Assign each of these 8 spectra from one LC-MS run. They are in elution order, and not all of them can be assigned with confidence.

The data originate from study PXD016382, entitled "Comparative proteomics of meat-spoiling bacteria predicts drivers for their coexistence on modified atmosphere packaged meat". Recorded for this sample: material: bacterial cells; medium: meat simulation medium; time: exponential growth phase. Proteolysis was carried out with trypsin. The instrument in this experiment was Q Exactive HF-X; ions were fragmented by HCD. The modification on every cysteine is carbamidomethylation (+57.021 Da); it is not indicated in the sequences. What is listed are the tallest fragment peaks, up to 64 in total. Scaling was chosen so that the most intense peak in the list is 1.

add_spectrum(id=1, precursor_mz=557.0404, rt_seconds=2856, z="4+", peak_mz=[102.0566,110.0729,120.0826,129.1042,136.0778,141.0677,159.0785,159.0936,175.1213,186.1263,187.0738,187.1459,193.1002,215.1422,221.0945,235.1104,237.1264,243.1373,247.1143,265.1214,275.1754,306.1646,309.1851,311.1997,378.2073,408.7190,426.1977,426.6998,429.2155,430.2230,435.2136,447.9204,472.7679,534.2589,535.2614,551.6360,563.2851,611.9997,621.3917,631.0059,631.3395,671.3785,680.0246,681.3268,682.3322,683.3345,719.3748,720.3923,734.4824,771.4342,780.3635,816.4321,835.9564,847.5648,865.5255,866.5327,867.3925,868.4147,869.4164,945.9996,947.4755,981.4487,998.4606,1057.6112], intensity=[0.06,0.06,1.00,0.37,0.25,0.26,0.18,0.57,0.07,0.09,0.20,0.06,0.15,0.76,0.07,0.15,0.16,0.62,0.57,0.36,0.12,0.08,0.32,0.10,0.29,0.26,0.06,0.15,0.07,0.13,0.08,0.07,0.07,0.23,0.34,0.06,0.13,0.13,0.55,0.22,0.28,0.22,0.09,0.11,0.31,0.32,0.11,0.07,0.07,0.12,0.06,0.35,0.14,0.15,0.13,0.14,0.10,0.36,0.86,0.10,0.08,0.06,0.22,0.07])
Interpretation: ADFGYESIHFIKPGVGETTR via the M+1 peak (prob. 99%)
Modified residues: none
Calculated monoisotopic mass: 2223.0960 Da
Backbone bonds with an ion: 12 of 19
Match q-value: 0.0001
Protein's organism: Carnobacterium maltaromaticum
Neutral mass: 2224.132 Da (M+1 peak)
Peaks accounted for: 175.1213 is y1 +R, 563.2851 is y5, 719.3748 is y7 +GV, 816.4321 is y8 +P, 408.7190 is y8(2+), 472.7679 is y9(2+) +K, 1057.6112 is y10 +I, 671.3785 is y12(2+) +HF, 447.9204 is y12(3+), 771.4342 is y14(2+) +SI, 835.9564 is y15(2+) +E, 611.9997 is y16(3+) +Y, 945.9996 is y17(2+) +G, 631.0059 is y17(3+), 680.0246 is y18(3+) +F, 187.0738 is b2 +AD, 159.0785 is a2, 102.0566 is E immonium, 110.0729 is H immonium, 120.0826 is F immonium, 136.0778 is Y immonium, 631.3395 is y17(3+) isotope

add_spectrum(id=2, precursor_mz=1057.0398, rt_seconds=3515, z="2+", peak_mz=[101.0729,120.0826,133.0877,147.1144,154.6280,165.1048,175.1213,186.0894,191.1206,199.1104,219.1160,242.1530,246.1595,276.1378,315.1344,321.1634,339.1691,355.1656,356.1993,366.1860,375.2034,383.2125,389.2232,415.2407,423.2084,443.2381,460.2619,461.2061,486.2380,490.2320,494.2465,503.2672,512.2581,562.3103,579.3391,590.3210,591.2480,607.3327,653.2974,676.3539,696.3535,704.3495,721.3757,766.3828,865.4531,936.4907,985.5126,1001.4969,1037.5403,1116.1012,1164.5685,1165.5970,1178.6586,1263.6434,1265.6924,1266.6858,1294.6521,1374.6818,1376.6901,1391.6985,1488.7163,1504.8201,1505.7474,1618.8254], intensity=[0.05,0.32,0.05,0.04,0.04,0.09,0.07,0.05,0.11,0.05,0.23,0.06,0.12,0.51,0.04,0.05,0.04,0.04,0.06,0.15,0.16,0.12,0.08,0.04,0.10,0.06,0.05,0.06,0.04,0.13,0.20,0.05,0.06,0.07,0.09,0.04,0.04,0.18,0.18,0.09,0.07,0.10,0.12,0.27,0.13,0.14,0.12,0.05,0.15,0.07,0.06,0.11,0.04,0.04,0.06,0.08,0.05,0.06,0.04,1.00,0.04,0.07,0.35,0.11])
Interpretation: AFFQLNPEQTAVLYDEAR via the M+1 peak (prob. 99%)
Modified residues: none
Calculated monoisotopic mass: 2111.0324 Da
Backbone bonds with an ion: 16 of 17
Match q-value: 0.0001
Protein's organism: Carnobacterium maltaromaticum
Neutral mass: 2112.065 Da (M+1 peak)
Peaks accounted for: 175.1213 is y1 +R, 246.1595 is y2 +A, 375.2034 is y3 +E, 490.2320 is y4 +D, 653.2974 is y5 +Y, 766.3828 is y6 +L, 865.4531 is y7 +V, 936.4907 is y8 +A, 1037.5403 is y9 +T, 1165.5970 is y10 +Q, 1294.6521 is y11 +E, 1391.6985 is y12 +P, 696.3535 is y12(2+), 1505.7474 is y13 +N, 1618.8254 is y14 +L, 219.1160 is b2 +AF, 366.1860 is b3 +F, 494.2465 is b4 +Q, 607.3327 is b5 +L, 721.3757 is b6 +N, 1374.6818 is y12-NH3, 1488.7163 is y13-NH3, 704.3495 is b6-NH3, 191.1206 is a2, 579.3391 is a5, 242.1530 is internal QL, 276.1378 is internal FQ, 355.1656 is internal PEQ, 356.1993 is internal QLN, 389.2232 is internal FQL, 423.2084 is internal FFQ, 503.2672 is internal FQLN, 101.0729 is Q immonium, 120.0826 is F immonium

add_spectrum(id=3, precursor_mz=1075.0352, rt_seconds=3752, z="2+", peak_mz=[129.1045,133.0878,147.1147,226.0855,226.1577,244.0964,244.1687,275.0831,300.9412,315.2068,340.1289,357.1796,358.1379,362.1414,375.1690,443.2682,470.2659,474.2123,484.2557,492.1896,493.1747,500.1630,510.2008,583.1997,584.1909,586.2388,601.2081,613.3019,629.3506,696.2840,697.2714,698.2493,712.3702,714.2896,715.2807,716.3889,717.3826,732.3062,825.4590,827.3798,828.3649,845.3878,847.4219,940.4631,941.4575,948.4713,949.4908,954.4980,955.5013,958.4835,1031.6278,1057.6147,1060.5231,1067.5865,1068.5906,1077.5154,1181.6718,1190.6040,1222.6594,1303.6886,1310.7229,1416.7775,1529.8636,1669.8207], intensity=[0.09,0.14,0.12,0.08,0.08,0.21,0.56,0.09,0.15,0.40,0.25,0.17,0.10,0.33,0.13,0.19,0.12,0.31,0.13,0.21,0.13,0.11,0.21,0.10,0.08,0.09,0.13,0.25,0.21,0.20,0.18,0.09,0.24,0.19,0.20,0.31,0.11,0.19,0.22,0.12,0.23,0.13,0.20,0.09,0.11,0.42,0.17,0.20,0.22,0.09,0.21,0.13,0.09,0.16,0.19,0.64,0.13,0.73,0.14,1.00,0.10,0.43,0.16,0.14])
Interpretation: ENNCTLILLETMSWQAPK via the M+1 peak (prob. 90%)
Modified residues: only the fixed ones
Calculated monoisotopic mass: 2147.0391 Da
Backbone bonds with an ion: 15 of 17
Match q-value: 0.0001
Protein's organism: Carnobacterium maltaromaticum
Neutral mass: 2148.056 Da (M+1 peak)
Peaks accounted for: 147.1147 is y1 +K, 244.1687 is y2 +P, 315.2068 is y3 +A, 443.2682 is y4 +Q, 629.3506 is y5 +W, 716.3889 is y6 +S, 847.4219 is y7 +M, 948.4713 is y8 +T, 1077.5154 is y9 +E, 1190.6040 is y10 +L, 1303.6886 is y11 +L, 1416.7775 is y12 +I, 1529.8636 is y13 +L, 244.0964 is b2 +EN, 358.1379 is b3 +N, 732.3062 is b6 +CTL, 845.3878 is b7 +I, 958.4835 is b8 +L, 129.1045 is y1-H2O, 226.1577 is y2-H2O, 226.0855 is b2-H2O, 340.1289 is b3-H2O, 500.1630 is b4-H2O, 601.2081 is b5-H2O, 714.2896 is b6-H2O, 715.2807 is b6-NH3, 827.3798 is b7-H2O, 828.3649 is b7-NH3, 940.4631 is b8-H2O, 941.4575 is b8-NH3, 275.0831 is internal NC, 362.1414 is internal ETM

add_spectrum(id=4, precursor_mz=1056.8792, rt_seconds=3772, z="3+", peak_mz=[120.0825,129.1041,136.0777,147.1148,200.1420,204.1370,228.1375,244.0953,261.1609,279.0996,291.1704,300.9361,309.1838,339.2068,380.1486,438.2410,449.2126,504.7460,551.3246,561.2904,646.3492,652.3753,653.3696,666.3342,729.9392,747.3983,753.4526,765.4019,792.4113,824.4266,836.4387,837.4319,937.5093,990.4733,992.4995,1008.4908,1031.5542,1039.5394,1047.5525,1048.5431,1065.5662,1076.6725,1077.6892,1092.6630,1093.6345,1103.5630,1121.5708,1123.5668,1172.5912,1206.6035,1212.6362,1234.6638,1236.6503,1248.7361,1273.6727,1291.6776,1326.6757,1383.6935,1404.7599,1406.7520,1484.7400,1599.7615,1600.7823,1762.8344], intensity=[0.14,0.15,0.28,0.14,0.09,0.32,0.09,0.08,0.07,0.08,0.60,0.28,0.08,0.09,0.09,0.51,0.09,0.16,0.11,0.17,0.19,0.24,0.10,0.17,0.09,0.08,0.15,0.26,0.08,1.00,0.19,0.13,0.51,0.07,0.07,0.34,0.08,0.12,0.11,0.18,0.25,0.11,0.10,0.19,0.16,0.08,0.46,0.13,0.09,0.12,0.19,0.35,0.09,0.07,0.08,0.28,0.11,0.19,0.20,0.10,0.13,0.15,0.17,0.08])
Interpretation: ETVQHAVAGDIIGLYDTGNFQIGDTLFSGK via the M+2 peak (prob. 99%)
Modified residues: none
Calculated monoisotopic mass: 3165.5619 Da
Backbone bonds with an ion: 22 of 29
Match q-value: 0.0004
Protein's organism: Carnobacterium maltaromaticum
Neutral mass: 3167.616 Da (M+2 peak)
Peaks accounted for: 147.1148 is y1 +K, 204.1370 is y2 +G, 291.1704 is y3 +S, 438.2410 is y4 +F, 551.3246 is y5 +L, 652.3753 is y6 +T, 824.4266 is y8 +GD, 937.5093 is y9 +I, 1065.5662 is y10 +Q, 1212.6362 is y11 +F, 1326.6757 is y12 +N, 1383.6935 is y13 +G, 1484.7400 is y14 +T, 1599.7615 is y15 +D, 1762.8344 is y16 +Y, 666.3342 is b6, 765.4019 is b7 +V, 836.4387 is b8 +A, 1008.4908 is b10 +GD, 504.7460 is b10(2+), 1121.5708 is b11 +I, 561.2904 is b11(2+), 1234.6638 is b12 +I, 1291.6776 is b13 +G, 646.3492 is b13(2+), 1404.7599 is b14 +L, 129.1041 is y1-H2O, 1047.5525 is y10-H2O, 1048.5431 is y10-NH3, 747.3983 is b7-H2O, 990.4733 is b10-H2O, 1103.5630 is b11-H2O, 1273.6727 is b13-H2O, 200.1420 is internal VQ-CO, 228.1375 is internal VQ, 244.0953 is internal AGD, 261.1609 is internal LF, 279.0996 is internal YD, 380.1486 is internal YDT, 120.0825 is F immonium, 136.0777 is Y immonium

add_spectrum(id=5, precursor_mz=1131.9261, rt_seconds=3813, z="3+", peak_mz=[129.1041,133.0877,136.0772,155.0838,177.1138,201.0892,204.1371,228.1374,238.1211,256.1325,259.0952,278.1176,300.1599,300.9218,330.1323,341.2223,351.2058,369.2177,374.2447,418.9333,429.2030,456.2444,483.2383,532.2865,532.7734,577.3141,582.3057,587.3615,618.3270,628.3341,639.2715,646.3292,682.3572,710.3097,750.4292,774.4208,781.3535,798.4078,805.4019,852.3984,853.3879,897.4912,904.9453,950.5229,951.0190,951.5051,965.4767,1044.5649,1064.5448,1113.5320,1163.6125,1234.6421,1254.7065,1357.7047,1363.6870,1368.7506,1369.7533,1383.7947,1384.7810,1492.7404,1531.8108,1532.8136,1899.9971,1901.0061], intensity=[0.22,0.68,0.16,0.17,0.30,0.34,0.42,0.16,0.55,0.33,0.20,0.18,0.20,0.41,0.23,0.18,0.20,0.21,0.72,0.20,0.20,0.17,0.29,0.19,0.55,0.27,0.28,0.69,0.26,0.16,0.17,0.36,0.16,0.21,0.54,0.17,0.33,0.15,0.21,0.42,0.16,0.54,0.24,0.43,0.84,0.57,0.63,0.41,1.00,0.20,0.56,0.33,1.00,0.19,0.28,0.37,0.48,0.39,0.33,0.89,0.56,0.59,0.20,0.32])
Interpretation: GNQMAHAAALVVAEEPGTIYNPLFFYGGVGLGK via the M+2 peak (prob. 98%)
Modified residues: none
Calculated monoisotopic mass: 3390.7071 Da
Backbone bonds with an ion: 19 of 32
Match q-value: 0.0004
Neutral mass: 3392.756 Da (M+2 peak)
Peaks accounted for: 204.1371 is y2 +GK, 374.2447 is y4 +GL, 587.3615 is y7 +GGV, 750.4292 is y8 +Y, 897.4912 is y9 +F, 1044.5649 is y10 +F, 1254.7065 is y12 +PL, 1368.7506 is y13 +N, 1531.8108 is y14 +Y, 1899.9971 is y18, 950.5229 is y18(2+), 639.2715 is b6, 710.3097 is b7 +A, 781.3535 is b8 +A, 852.3984 is b9 +A, 965.4767 is b10 +L, 483.2383 is b10(2+), 1064.5448 is b11 +V, 532.7734 is b11(2+), 1163.6125 is b12 +V, 582.3057 is b12(2+), 1234.6421 is b13 +A, 1363.6870 is b14 +E, 682.3572 is b14(2+), 1492.7404 is b15 +E, 129.1041 is y1-H2O, 155.0838 is internal PG, 201.0892 is internal AE, 228.1374 is internal GLG, 238.1211 is internal PGT-H2O, 256.1325 is internal PGT, 259.0952 is internal EE, 278.1176 is internal YN, 300.1599 is internal VAE, 330.1323 is internal AEE, 369.2177 is internal PGTI, 429.2030 is internal VAEE, 532.2865 is internal PGTIY, 646.3292 is internal PGTIYN, 136.0772 is Y immonium, 951.0190 is y18(2+) isotope, 1369.7533 is y13 isotope, 1532.8136 is y14 isotope, 1901.0061 is y18 isotope

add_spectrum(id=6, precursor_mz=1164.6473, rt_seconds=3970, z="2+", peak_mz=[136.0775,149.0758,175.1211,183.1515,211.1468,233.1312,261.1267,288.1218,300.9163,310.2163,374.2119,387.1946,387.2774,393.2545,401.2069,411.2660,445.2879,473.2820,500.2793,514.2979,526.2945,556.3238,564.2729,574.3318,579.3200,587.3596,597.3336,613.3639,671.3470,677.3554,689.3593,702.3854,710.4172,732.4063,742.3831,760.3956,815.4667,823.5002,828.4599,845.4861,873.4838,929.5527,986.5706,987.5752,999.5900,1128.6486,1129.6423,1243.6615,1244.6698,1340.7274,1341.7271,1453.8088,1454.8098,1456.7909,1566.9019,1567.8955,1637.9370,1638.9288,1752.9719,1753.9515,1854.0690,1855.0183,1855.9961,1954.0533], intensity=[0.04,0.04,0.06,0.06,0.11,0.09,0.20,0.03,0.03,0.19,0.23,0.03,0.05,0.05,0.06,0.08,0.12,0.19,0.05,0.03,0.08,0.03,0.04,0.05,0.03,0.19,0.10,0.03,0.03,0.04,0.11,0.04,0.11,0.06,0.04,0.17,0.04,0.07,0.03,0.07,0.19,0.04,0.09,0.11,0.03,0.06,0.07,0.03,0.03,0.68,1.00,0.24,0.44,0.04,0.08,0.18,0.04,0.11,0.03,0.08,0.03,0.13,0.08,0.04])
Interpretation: YPIVTDAILPDEAILDAELVR via the M+2 peak (prob. 99%)
Modified residues: none
Calculated monoisotopic mass: 2325.2468 Da
Backbone bonds with an ion: 16 of 20
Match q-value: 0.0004
Protein's organism: Carnobacterium maltaromaticum
Neutral mass: 2327.280 Da (M+2 peak)
Peaks accounted for: 175.1211 is y1 +R, 387.2774 is y3 +LV, 587.3596 is y5 +AE, 702.3854 is y6 +D, 815.4667 is y7 +L, 999.5900 is y9 +AI, 1128.6486 is y10 +E, 1243.6615 is y11 +D, 1340.7274 is y12 +P, 1453.8088 is y13 +L, 1566.9019 is y14 +I, 1637.9370 is y15 +A, 1752.9719 is y16 +D, 261.1267 is b2 +YP, 374.2119 is b3 +I, 473.2820 is b4 +V, 574.3318 is b5 +T, 689.3593 is b6 +D, 760.3956 is b7 +A, 873.4838 is b8 +I, 986.5706 is b9 +L, 556.3238 is b5-H2O, 671.3470 is b6-H2O, 742.3831 is b7-H2O, 233.1312 is a2, 445.2879 is a4, 732.4063 is a7, 845.4861 is a8, 183.1515 is internal PI-CO, 211.1468 is internal PI, 288.1218 is internal TDA, 310.2163 is internal PIV, 387.1946 is internal VTDA, 401.2069 is internal TDAI, 411.2660 is internal PIVT, 526.2945 is internal PIVTD, 597.3336 is internal PIVTDA, 136.0775 is Y immonium, 987.5752 is b9 isotope, 1129.6423 is y10 isotope, 1244.6698 is y11 isotope, 1341.7271 is y12 isotope, 1454.8098 is y13 isotope, 1567.8955 is y14 isotope, 1638.9288 is y15 isotope

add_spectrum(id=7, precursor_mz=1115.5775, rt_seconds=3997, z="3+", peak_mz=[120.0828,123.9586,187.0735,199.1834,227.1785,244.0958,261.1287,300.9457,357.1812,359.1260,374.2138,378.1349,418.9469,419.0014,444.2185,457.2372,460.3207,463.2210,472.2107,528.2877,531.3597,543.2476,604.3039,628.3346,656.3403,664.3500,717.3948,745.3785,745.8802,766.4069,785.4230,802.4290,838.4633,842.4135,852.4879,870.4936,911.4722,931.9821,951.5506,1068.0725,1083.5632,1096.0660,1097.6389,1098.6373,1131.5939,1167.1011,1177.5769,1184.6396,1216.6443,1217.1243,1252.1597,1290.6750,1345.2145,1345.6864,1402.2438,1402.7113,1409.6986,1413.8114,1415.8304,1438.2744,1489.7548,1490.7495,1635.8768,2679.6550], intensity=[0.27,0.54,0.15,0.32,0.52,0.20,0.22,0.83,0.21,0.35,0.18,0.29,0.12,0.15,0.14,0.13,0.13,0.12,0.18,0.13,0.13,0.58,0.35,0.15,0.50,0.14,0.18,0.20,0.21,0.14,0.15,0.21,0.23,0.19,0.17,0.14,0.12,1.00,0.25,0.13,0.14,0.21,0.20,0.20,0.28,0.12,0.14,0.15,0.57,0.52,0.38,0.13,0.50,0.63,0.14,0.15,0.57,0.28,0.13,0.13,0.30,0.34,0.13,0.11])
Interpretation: DAGDIALWAGIAGGAEQIIIPEKEFDM(ox)AEVAK (prob. 40%)
Neutral mass: 3343.711 Da
Peaks accounted for: 664.3500 is y6, 1096.0660 is y20(2+), 1131.5939 is y21(2+) +A, 1216.6443 is y23(2+) +GI, 1252.1597 is y24(2+) +A, 1345.2145 is y25(2+) +W, 187.0735 is b2 +DA, 244.0958 is b3 +G, 359.1260 is b4 +D, 472.2107 is b5 +I, 543.2476 is b6 +A, 656.3403 is b7 +L, 842.4135 is b8 +W, 1083.5632 is b11 +AGI, 1345.6864 is y12-CH4SO, 1184.6396 is y23-CH4SO(2+), 444.2185 is a5, 628.3346 is a7, 120.0828 is F immonium

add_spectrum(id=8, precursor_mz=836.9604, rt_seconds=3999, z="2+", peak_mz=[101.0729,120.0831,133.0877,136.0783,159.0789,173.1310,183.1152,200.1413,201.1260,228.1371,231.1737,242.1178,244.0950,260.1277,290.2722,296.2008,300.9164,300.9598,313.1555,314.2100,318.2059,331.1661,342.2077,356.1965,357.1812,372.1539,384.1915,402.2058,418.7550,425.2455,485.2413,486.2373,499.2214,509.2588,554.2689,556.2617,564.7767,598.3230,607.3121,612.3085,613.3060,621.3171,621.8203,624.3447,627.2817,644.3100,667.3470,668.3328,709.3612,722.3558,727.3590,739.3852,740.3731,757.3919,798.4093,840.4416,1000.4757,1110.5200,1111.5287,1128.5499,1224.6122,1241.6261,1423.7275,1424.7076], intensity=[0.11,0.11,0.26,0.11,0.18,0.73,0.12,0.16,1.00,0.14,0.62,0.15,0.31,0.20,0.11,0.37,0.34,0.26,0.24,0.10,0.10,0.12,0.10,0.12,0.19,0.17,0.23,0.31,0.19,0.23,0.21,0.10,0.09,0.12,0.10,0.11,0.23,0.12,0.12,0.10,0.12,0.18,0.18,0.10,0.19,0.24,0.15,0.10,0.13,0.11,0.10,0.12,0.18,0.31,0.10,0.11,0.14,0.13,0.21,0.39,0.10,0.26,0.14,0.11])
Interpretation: SATAANQIQDQLLSLV via the M+1 peak (prob. 99%)
Modified residues: none
Calculated monoisotopic mass: 1670.8839 Da
Backbone bonds with an ion: 11 of 15
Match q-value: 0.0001
Protein's organism: Carnobacterium maltaromaticum
Neutral mass: 1671.906 Da (M+1 peak)
Peaks accounted for: 231.1737 is y2 +LV, 318.2059 is y3 +S, 159.0789 is b2 +SA, 260.1277 is b3 +T, 331.1661 is b4 +A, 402.2058 is b5 +A, 644.3100 is b7 +NQ, 757.3919 is b8 +I, 1000.4757 is b10 +QD, 1128.5499 is b11 +Q, 1241.6261 is b12 +L, 242.1178 is b3-H2O, 313.1555 is b4-H2O, 384.1915 is b5-H2O, 499.2214 is b6-NH3, 627.2817 is b7-NH3, 739.3852 is b8-H2O, 740.3731 is b8-NH3, 1110.5200 is b11-H2O, 1111.5287 is b11-NH3, 1224.6122 is b12-NH3, 1423.7275 is b14-H2O, 1424.7076 is b14-NH3, 296.2008 is internal LLS-H2O, 314.2100 is internal LLS, 356.1965 is internal NQI, 357.1812 is internal IQD, 372.1539 is internal QDQ, 485.2413 is internal QIQD, 101.0729 is Q immonium